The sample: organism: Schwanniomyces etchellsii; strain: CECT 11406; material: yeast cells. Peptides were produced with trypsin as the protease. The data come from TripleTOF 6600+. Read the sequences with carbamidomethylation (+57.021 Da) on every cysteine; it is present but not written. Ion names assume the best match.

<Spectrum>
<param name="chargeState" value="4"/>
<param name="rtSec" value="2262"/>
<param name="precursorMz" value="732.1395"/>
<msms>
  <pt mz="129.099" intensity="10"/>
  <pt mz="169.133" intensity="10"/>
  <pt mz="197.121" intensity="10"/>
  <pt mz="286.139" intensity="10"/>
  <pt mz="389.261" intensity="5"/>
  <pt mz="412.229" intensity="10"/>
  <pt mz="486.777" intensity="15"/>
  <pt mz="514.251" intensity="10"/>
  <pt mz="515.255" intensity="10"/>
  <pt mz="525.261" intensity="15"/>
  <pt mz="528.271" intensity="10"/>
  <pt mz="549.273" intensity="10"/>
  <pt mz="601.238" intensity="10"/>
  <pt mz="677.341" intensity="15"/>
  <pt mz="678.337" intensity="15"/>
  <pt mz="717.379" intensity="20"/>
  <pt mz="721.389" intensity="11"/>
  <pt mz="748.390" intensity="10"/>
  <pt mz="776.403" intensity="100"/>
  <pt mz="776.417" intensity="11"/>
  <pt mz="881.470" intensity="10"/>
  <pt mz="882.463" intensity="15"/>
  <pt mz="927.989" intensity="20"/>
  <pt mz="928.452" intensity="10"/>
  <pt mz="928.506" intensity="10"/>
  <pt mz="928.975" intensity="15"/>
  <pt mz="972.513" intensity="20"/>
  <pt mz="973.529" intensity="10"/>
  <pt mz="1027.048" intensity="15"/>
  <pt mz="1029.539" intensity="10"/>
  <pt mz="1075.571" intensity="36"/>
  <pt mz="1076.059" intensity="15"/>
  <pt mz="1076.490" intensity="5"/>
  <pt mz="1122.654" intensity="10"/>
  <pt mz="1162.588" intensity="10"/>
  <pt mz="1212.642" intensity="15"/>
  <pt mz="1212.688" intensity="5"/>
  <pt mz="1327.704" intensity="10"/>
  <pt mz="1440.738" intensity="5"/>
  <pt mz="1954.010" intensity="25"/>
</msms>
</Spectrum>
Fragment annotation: 286.139: internal VDA, 525.261: y4, 549.273: b5, 677.341: b6, 717.379: y19^3, 776.403: b7, 881.470: y7, 927.989: y16^2, 972.513: b9, 1027.048: y18^2, 1075.571: y19^2, 1212.642: y10, 1327.704: y11, 1954.010: y17
Best hit: NSHPIQVPVVDALDIDALFDKISYQK
Confidence: 0.90
PTMs: none
Monoisotopic mass: 2924.5284 Da
Share of listed intensity explained: 54%
Bond coverage: 10 of 25
Stretches of unproven order: N1-I5, D11-I15, A17-F19, D20-I22, S23-K26